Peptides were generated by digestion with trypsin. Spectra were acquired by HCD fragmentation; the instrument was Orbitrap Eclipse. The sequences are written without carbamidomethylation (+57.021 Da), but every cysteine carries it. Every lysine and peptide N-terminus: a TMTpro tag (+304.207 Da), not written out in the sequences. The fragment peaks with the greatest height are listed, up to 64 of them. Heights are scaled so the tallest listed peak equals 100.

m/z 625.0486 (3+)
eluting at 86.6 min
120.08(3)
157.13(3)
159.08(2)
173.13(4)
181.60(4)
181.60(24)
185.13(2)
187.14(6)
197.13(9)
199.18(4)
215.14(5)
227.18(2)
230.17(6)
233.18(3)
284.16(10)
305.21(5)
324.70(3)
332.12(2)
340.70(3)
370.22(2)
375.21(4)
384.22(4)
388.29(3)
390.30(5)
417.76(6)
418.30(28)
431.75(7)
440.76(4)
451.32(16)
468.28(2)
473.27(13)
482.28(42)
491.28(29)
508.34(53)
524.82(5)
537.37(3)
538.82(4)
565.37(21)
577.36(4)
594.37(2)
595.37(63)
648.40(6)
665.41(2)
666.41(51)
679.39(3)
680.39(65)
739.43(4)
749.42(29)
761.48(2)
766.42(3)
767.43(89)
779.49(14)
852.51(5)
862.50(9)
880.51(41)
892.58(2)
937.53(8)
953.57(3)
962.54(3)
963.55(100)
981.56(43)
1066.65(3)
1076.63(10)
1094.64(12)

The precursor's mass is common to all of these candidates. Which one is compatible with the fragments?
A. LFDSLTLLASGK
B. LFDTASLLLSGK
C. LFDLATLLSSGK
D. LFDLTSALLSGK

A
Matching the b and y ions to the spectrum gives 13 for A, 6 for B, 6 for C and 8 for D.

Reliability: 99%
Labelled peaks:
| m/z | ion |
|---|---|
| 120.08 | immonium F |
| 157.13 | int LA-28 |
| 159.08 | int AS |
| 185.13 | int LA |
| 187.14 | int LT-28 |
| 197.13 | int LT-18 |
| 199.18 | int LL-28 |
| 215.14 | int LT |
| 227.18 | int LL |
| 305.21 | tag ion |
| 324.70 | y4-18^2+ |
| 390.30 | a1 |
| 418.30 | b1 |
| 451.32 | y1 |
| 508.34 | y2 |
| 537.37 | a2 |
| 565.37 | b2 |
| 577.36 | y3-18 |
| 595.37 | y3 |
| 648.40 | y4-18 |
| 666.41 | y4 |
| 680.39 | b3 |
| 739.43 | a4 |
| 749.42 | b4-18 |
| 761.48 | y5-18 |
| 767.43 | b4 |
| 779.49 | y5 |
| 852.51 | a5 |
| 862.50 | b5-18 |
| 880.51 | b5 |
| 892.58 | y6 |
| 953.57 | a6 |
| 963.55 | b6-18 |
| 981.56 | b6 |
| 1066.65 | a7 |
| 1076.63 | b7-18 |
| 1094.64 | b7 |